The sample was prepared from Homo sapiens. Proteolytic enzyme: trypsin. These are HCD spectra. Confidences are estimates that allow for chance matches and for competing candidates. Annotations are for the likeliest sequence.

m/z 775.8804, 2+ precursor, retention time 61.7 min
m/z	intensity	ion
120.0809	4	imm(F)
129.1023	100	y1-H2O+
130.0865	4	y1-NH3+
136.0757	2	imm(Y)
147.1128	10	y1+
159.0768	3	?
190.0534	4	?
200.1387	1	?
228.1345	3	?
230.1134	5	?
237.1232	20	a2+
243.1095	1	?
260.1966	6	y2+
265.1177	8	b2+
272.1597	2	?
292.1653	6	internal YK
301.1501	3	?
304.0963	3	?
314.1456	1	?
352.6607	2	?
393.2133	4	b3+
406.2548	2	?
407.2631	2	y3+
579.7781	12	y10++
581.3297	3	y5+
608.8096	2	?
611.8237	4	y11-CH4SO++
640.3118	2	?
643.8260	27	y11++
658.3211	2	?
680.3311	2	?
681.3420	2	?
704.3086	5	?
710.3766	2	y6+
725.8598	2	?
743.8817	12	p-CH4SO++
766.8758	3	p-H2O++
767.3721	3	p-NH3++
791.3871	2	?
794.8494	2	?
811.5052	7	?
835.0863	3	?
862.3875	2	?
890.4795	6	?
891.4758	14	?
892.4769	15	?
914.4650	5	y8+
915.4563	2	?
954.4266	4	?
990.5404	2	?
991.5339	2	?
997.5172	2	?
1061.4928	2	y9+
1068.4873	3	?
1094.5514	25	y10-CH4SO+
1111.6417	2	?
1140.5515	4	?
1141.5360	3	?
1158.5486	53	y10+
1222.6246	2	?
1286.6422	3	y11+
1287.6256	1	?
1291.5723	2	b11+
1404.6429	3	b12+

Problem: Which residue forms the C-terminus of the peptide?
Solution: The residue is lysine (K).

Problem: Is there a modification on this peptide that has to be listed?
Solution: Yes. On the peptide: oxidation on M5.

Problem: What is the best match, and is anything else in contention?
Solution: TYKPM(+15.99)GFESSFLK - 0.99

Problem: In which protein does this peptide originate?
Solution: Zinc finger protein Rlf (RLF, Q13129), residues 1763 to 1775.

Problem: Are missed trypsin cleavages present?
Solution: Missed sites: 0.